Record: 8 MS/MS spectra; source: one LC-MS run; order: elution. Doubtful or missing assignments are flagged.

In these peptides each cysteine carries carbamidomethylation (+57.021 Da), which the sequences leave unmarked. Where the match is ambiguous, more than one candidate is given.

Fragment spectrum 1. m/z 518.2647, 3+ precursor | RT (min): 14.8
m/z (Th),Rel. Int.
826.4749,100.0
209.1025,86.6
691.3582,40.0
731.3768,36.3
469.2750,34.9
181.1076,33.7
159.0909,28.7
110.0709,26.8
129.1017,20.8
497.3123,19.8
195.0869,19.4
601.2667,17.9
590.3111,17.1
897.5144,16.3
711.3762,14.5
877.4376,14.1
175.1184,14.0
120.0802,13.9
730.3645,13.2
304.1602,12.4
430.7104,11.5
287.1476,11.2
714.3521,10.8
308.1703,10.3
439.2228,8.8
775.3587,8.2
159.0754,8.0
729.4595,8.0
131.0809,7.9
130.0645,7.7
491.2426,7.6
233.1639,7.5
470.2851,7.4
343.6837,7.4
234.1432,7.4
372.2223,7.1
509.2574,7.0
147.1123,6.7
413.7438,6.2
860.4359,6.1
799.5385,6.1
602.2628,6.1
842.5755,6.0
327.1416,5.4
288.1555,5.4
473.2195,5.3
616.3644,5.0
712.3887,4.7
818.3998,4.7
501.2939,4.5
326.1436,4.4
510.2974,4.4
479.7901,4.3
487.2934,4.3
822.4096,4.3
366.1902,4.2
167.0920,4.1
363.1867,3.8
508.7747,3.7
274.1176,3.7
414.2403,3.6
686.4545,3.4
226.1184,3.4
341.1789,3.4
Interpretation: STHFQLQNQPPQK
Match confidence: confident, 98%
Termini: one end was not made by the enzyme
Peak identities: immonium H = 110.07 | immonium F = 120.08 | y1-H2O = 129.10 | y1 = 147.11 | b3 = 326.14 | y3 = 372.22 | y4 = 469.28 | b5 = 601.27 | y6 = 711.38 | b6 = 714.35 | y7-NH3 = 822.41

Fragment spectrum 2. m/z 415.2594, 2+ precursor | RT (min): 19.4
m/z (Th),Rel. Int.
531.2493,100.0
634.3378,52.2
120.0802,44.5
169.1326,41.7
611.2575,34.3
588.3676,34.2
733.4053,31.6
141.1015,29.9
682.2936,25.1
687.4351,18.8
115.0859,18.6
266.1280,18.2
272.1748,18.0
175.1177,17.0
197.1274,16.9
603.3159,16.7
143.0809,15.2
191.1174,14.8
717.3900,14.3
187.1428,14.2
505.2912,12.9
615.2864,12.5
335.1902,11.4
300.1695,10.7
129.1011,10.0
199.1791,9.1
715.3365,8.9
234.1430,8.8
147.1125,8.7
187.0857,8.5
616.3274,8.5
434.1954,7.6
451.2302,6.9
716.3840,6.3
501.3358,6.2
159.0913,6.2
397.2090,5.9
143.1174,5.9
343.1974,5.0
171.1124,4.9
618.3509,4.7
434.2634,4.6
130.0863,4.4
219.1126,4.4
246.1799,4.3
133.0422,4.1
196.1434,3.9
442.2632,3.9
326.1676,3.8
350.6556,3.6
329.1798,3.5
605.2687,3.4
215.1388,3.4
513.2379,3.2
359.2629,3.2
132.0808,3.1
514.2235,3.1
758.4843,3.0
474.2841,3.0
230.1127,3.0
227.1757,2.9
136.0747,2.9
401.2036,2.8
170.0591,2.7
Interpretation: AAVSAAIVK
Match confidence: probable, 90%
Termini: one end was not made by the enzyme
Peak identities: a2 = 115.09 | y1-H2O = 129.10 | y1-NH3 = 130.09 | b2 = 143.08 | y1 = 147.11 | y2 = 246.18 | b4 = 329.18 | y3 = 359.26 | y5 = 501.34 | y6 = 588.37 | y7 = 687.44

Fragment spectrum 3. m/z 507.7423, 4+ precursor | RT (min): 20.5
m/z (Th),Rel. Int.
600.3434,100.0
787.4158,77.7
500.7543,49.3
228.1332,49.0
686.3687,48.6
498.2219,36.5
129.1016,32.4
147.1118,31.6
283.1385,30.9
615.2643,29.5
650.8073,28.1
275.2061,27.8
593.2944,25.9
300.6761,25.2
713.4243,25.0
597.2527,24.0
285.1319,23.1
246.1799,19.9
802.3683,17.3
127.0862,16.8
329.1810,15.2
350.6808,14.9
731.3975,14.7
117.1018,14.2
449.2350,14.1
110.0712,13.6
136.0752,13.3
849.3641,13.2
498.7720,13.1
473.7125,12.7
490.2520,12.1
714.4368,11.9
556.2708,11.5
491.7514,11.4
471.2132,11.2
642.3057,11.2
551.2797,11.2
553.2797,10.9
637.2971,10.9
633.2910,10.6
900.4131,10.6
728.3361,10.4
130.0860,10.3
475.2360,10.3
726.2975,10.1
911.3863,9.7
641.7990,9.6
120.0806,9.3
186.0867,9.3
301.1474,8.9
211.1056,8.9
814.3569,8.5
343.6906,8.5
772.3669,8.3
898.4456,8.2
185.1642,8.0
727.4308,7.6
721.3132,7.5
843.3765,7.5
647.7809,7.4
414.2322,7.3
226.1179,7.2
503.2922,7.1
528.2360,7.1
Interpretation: FHWGSLDGQGSEHTVDKK
Match confidence: confident, 99%
Termini: one end was not made by the enzyme
Peak identities: immonium H = 110.07 | immonium F = 120.08 | y1-H2O = 129.10 | y1-NH3 = 130.09 | y1 = 147.11 | y2 = 275.21 | b2 = 285.13 | b3 = 471.21 | y9-H2O^2 = 491.75 | y9^2 = 500.75 | b4 = 528.24 | y10-NH3^2 = 556.27 | y11^2 = 593.29 | b5-H2O = 597.25 | b5 = 615.26 | y12-H2O^2 = 641.80 | y12-H2O^2+i = 642.31 | y12^2 = 650.81 | b7 = 843.38

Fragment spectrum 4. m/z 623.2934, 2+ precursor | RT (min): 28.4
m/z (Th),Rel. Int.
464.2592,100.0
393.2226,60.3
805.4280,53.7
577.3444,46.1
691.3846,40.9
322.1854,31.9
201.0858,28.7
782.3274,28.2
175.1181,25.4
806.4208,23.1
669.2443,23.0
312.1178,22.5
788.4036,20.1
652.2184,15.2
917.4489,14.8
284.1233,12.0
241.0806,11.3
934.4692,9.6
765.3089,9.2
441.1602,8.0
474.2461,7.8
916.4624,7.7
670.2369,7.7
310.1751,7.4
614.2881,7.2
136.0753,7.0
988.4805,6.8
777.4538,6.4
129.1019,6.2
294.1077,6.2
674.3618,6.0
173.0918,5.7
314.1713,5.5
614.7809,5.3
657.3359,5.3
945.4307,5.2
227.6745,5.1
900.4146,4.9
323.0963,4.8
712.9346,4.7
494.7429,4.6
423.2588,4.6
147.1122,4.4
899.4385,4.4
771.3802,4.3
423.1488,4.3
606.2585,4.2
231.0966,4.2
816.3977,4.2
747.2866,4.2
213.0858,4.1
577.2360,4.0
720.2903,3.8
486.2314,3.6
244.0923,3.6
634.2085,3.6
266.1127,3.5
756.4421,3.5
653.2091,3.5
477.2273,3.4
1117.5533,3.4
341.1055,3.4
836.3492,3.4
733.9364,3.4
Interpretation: (-18.01)-EEAENNLAAFR
Match confidence: likely, 75%
Peak identities: int(EA-CO) = 173.09 | y1 = 175.12 | int(EA) = 201.09 | a2 = 213.09 | b2 = 241.08 | int(EN) = 244.09 | a3 = 284.12 | b3-H2O = 294.11 | b3 = 312.12 | y2 = 322.19 | y3 = 393.22 | b4-H2O = 423.15 | b4 = 441.16 | y4 = 464.26 | y9-NH3^2 = 494.74 | y5 = 577.34 | precursor-H2O^2 = 614.29 | precursor-NH3^2 = 614.78 | b6-NH3 = 652.22 | b6 = 669.24 | y6-NH3 = 674.36 | y6 = 691.38 | b7-NH3 = 765.31 | b7 = 782.33 | y7-NH3 = 788.40 | y7 = 805.43 | y8-H2O = 916.46 | y8-NH3 = 917.45 | y8 = 934.47 | y9-NH3 = 988.48

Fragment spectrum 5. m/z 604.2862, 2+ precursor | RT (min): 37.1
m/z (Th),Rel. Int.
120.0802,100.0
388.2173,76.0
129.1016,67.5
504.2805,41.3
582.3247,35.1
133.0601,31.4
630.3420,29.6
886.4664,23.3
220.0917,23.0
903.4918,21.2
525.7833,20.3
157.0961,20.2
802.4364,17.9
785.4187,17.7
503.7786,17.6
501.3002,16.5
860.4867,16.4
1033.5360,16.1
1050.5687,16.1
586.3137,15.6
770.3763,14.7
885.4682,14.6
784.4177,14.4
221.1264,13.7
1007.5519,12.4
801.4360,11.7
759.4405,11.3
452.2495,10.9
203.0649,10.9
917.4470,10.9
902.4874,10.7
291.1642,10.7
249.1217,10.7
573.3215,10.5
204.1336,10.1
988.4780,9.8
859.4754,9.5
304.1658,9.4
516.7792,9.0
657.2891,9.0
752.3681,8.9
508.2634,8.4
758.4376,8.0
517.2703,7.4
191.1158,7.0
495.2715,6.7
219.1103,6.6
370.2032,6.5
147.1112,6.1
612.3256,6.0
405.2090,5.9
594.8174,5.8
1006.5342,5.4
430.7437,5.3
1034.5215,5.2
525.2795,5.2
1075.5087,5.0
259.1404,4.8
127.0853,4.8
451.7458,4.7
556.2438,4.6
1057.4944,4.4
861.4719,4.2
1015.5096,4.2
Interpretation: FAAEHTIFASN
Match confidence: confident, 99%
Termini: one end was not made by the enzyme
Peak identities: immonium F = 120.08 | y1 = 133.06 | a2 = 191.12 | y2-NH3 = 203.06 | b2 = 219.11 | y2 = 220.09 | b5 = 556.24 | b6 = 657.29 | b7-H2O = 752.37 | b7 = 770.38 | b8 = 917.45 | b9 = 988.48 | b10-H2O = 1057.49 | b10 = 1075.51

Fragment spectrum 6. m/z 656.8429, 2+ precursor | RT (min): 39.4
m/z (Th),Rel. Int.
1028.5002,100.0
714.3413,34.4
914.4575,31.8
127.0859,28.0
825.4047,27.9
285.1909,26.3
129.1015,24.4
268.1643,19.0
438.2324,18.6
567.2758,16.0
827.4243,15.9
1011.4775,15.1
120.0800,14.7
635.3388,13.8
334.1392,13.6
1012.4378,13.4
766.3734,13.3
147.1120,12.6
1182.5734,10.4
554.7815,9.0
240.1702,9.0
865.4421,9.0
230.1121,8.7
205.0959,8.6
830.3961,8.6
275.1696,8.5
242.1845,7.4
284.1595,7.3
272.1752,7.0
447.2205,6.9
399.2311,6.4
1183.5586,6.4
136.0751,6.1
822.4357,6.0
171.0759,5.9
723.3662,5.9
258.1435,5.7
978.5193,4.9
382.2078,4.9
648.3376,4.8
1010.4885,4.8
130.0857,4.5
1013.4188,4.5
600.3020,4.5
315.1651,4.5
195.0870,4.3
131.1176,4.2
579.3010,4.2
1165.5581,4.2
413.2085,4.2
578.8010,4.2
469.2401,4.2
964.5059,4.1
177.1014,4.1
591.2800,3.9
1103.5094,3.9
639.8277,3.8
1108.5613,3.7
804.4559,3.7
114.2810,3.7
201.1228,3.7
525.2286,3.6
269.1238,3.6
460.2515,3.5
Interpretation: LK(+43.01)NSLFEYQK
Match confidence: probable, 90%
Peak identities: immonium F = 120.08 | y1-H2O = 129.10 | y1-NH3 = 130.09 | immonium Y = 136.08 | y1 = 147.11 | int(SL) = 201.12 | y2-NH3 = 258.14 | b2-NH3 = 268.16 | y2 = 275.17 | b2 = 285.19 | int(NSL) = 315.17 | b3-NH3 = 382.21 | b3 = 399.23 | y3 = 438.23 | b4-NH3 = 469.24 | y4 = 567.28 | y9^2 = 600.30 | precursor-NH3^2 = 648.34 | y5 = 714.34 | y6 = 827.42 | y7 = 914.46 | y8-H2O = 1010.49 | y8-NH3 = 1011.48 | y8 = 1028.50 | y9-NH3 = 1182.57

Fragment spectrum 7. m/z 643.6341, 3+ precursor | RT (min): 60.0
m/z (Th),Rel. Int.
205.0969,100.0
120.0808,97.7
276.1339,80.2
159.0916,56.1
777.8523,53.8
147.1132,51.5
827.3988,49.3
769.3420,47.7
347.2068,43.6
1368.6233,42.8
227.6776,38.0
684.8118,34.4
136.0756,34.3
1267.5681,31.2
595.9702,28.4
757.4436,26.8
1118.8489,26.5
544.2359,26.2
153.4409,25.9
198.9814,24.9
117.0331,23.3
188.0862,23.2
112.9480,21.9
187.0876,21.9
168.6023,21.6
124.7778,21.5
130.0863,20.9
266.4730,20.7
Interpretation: FGAVWTGDNT(-18.01)AEWDHLK
Match confidence: unlikely, 15%
Close rivals: FGAVWTGD(-18.01)NTAEWDHLK (unlikely, 15%)
Positional isomers that this scan does not fully resolve.
Peak identities under the best match: immonium F = 120.08 | y1-NH3 = 130.09 | y1 = 147.11 | immonium W = 159.09 | b2-H2O = 187.09 | b2 = 205.10 | b3 = 276.13 | y12^2 = 684.81 | y13-NH3^2 = 769.34 | y13^2 = 777.85 | y6 = 827.40 | y11 = 1267.57 | y12 = 1368.62

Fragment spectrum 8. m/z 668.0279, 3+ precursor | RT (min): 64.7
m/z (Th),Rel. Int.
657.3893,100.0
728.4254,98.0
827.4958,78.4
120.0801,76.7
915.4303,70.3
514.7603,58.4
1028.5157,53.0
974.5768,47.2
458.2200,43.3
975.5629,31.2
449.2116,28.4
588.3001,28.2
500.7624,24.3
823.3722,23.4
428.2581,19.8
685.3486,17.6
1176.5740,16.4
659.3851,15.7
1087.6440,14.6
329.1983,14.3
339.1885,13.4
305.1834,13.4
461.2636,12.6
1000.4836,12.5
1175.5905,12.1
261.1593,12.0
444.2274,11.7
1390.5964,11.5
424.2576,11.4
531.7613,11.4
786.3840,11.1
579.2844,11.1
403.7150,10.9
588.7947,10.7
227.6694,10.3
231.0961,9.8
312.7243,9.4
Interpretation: SR(+14.02)GLPCTELFVAPVGVASK
Match confidence: probable, 85%
Peak identities: immonium F = 120.08 | int(TE) = 231.10 | int(LF) = 261.16 | y3 = 305.18 | y7^2 = 329.20 | b4 = 428.26 | b8-H2O^2 = 449.21 | b8^2 = 458.22 | y5 = 461.26 | b9^2 = 514.76 | b10-H2O^2 = 579.28 | b10^2 = 588.30 | y7 = 657.39 | b6 = 685.35 | y8 = 728.43 | b7 = 786.38 | y9 = 827.50 | b8 = 915.43 | y10 = 974.58 | b9 = 1028.52 | y11 = 1087.64 | b10 = 1175.59

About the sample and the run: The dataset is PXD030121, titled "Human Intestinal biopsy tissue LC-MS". Species: Homo sapiens. Experimental condition: material: colon biopsy tissue; clinical group: severe ulcerative colitis; treatment: none (no infliximab history). Protease for the digest: trypsin. The instrument was Orbitrap Exploris 480, and the fragmentation method was HCD.